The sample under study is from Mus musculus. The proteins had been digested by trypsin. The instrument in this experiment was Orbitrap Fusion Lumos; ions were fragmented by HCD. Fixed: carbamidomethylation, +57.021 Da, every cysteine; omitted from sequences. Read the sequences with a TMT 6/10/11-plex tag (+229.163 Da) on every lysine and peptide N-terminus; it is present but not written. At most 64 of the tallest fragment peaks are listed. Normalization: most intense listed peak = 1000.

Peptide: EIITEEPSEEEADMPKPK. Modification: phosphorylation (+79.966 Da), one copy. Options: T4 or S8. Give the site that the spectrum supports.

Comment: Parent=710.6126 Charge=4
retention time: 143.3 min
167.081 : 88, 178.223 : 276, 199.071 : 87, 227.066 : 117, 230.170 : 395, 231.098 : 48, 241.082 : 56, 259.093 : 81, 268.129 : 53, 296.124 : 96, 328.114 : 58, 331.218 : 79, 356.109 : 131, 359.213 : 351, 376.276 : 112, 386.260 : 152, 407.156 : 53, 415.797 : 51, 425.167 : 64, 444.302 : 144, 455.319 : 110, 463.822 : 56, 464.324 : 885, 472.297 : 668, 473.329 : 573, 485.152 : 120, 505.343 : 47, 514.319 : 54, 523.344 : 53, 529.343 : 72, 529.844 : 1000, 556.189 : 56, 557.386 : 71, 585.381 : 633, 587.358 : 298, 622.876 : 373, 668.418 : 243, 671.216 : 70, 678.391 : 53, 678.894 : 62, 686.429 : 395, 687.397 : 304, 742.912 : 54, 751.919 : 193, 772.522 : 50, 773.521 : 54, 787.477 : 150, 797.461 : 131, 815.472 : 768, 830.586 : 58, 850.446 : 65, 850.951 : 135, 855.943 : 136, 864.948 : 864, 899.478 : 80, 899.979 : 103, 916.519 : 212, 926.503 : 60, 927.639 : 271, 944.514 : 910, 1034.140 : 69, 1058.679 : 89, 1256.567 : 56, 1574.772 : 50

With the modification on S8 there is a fit to b4 at 686.429, b5 at 815.472 and b6 at 944.514; with it on T4 there is not. S8 is the site: EIITEEPS(+79.97)EEEADMPKPK.

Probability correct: 99%
Assigned peaks:
376.276  y1
473.329  y2
830.586  y3
415.797  y3^2
927.639  y4
464.324  y4^2
1058.679  y5
529.844  y5^2
587.358  y6^2
622.876  y7^2
687.397  y8^2
751.919  y9^2
359.213  b1
472.297  b2
585.381  b3
686.429  b4
815.472  b5
944.514  b6
455.319  y2-H2O
678.391  y8-H2O^2
742.912  y9-H2O^2
850.951  y11-H3PO4^2
899.478  y12-H3PO4^2
668.418  b4-H2O
797.461  b5-H2O
926.503  b6-H2O
331.218  a1
444.302  a2
557.386  a3
787.477  a5
916.519  a6
231.098  int(TE)
241.082  int(EE-H2O)
259.093  int(EE)
230.170  cleaved tag
678.894  y8-H2O^2 iso1
899.979  y12-H3PO4^2 iso1